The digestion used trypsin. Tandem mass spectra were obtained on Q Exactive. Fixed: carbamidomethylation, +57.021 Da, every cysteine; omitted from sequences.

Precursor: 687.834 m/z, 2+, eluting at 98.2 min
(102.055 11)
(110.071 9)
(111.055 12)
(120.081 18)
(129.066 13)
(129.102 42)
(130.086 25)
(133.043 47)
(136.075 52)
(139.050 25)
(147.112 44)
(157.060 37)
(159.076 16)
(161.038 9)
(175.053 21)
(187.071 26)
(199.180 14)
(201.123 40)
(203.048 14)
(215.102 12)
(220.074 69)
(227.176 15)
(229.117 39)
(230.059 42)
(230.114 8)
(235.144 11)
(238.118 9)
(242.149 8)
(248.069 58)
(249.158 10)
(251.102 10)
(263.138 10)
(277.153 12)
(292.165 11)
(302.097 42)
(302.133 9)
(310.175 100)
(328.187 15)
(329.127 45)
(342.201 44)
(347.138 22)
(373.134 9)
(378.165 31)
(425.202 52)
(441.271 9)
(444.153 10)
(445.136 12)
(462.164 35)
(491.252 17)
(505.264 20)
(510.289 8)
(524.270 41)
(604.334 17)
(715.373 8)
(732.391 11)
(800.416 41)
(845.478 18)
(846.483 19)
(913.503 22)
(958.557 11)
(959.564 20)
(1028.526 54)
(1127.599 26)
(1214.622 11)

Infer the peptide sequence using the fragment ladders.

The neutral mass is 1373.653 Da for the 2+ precursor at m/z 687.834.

From a start of water plus a proton (19.018), the y ions read from the C-terminal end:
y1 147.112: +128.094 = K
y2 310.175: +163.063 = Y
y3 425.202: +115.027 = D
y4 524.270: +99.068 = V
y6 800.416: +276.146 = maybe L/I + Y; order not shown
y7 913.503: +113.087 = L/I
y8 1028.526: +115.023 = D
y9 1127.599: +99.073 = V
y10 1214.622: +87.023 = S
From the end of the y ladder to the whole peptide (MH+): 160.04 = C(+57.02)

With a proton (1.007) as the starting point, the b ladder from the N-terminus reads:
b2 248.069: +247.062 = maybe C(+57.02) + S; order not shown
b3 347.138: +99.069 = V
b4 462.164: +115.026 = D

Combined: CSVDL<276.146>VDYK. These steps give only the mass of each gap. Mass does not tell L from I, so L stands for either.

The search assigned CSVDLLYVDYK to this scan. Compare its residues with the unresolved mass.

276.146: LY, 276.147 by calculation
Whole peptide: calculated 1373.654 Da, measured 1373.653.

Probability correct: 0.99
Peaks accounted for: 129.102: y1-H2O; 130.086: y1-NH3; 133.043: a1; 136.075: imm. Y; 147.112: y1; 199.180: int(LL-CO); 201.123: int(DL-CO); 215.102: int(VD); 220.074: a2; 227.176: int(LL); 229.117: int(DL); 230.059: b2-H2O; 235.144: int(YV-CO); 248.069: b2; 249.158: int(LY-CO); 263.138: int(YV); 277.153: int(LY); 292.165: y2-H2O; 302.133: int(SVD); 310.175: y2; 328.187: int(VDL); 329.127: b3-H2O; 342.201: int(DLL); 347.138: b3; 378.165: int(YVD); 425.202: y3; 441.271: int(VDLL); 444.153: b4-H2O; 462.164: b4; 491.252: int(LYVD); 505.264: int(DLLY); 524.270: y4; 800.416: y6; 913.503: y7; 1028.526: y8; 1127.599: y9; 1214.622: y10